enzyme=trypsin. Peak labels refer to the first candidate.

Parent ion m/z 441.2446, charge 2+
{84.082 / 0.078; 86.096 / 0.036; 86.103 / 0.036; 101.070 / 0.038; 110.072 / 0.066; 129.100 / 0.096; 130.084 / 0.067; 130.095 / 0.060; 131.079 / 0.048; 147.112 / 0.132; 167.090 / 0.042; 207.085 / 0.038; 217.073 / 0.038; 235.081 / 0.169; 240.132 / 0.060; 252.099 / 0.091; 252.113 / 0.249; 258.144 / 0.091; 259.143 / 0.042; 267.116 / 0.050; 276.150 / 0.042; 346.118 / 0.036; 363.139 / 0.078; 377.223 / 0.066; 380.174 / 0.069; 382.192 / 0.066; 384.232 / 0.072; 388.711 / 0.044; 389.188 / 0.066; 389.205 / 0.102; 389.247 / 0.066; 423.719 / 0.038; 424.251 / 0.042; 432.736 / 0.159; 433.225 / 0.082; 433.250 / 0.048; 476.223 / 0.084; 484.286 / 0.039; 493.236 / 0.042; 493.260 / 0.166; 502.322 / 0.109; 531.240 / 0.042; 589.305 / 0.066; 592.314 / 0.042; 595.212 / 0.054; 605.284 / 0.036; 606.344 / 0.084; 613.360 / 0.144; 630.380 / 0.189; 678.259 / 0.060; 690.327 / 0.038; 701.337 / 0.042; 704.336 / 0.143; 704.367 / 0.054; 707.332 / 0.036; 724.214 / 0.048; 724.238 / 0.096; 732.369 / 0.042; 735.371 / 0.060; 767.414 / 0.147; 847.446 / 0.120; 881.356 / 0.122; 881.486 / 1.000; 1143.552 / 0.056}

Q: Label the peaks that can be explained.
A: 147.112 [y1+] | 276.150 [y2+] | 389.247 [y3+] | 502.322 [y4+] | 630.380 [y5+] | 384.232 [y6++] | 252.113 [b2+] | 380.174 [b3+] | 493.260 [b4+] | 606.344 [b5+] | 735.371 [b6+] | 130.084 [y1-NH3+] | 258.144 [y2-H2O+] | 613.360 [y5-NH3+] | 235.081 [b2-NH3+] | 363.139 [b3-NH3+] | 476.223 [b4-NH3+] | 589.305 [b5-NH3+] | 432.736 [precursor-NH3++] | 881.486 [precursor+] | 84.082 [K-NH3 immonium] | 86.096 [L/I immonium] | 110.072 [H immonium]

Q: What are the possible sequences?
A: NHQILEK
Assignment confidence: secure

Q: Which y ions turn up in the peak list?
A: y1, y2, y3, y4, y5 and y6.

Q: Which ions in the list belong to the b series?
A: b2, b3, b4, b5 and b6.